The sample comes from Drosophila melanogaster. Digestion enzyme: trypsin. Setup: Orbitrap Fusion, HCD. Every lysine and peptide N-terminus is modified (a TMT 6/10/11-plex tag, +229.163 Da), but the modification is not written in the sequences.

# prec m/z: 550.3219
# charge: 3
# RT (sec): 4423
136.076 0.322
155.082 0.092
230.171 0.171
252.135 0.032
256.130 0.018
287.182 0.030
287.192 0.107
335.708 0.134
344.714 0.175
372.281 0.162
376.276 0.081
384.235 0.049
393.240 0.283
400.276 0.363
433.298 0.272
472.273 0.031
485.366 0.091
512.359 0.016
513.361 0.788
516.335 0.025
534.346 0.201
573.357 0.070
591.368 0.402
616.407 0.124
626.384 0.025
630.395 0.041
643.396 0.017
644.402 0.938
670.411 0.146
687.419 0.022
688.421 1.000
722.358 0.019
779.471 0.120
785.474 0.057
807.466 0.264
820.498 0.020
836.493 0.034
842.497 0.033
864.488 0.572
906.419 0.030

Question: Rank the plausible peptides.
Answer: GILMYGPPGTGK (confidence 99%)

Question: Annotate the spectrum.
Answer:
  688.421 y5
  644.402 b4
  513.361 b3
  864.488 b6
  591.368 y4
  400.276 b2
  136.076 imm Y
  393.240 y6++
  433.298 y2
  807.466 b5
  534.346 y3
  344.714 y5++
  230.171 cleaved tag
  372.281 a2
  670.411 y5-H2O
  335.708 y5-H2O++
  616.407 a4
  779.471 a5
  287.192 b1
  155.082 GP internal
  485.366 a3
  376.276 y1
  573.357 y4-H2O
  785.474 y6
  384.235 y6-H2O++
  836.493 a6
  842.497 y7
  252.135 GPP internal
  287.182 y4-H2O++
  516.335 y3-H2O
  256.130 PGT internal

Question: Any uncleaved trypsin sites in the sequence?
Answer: No missed sites.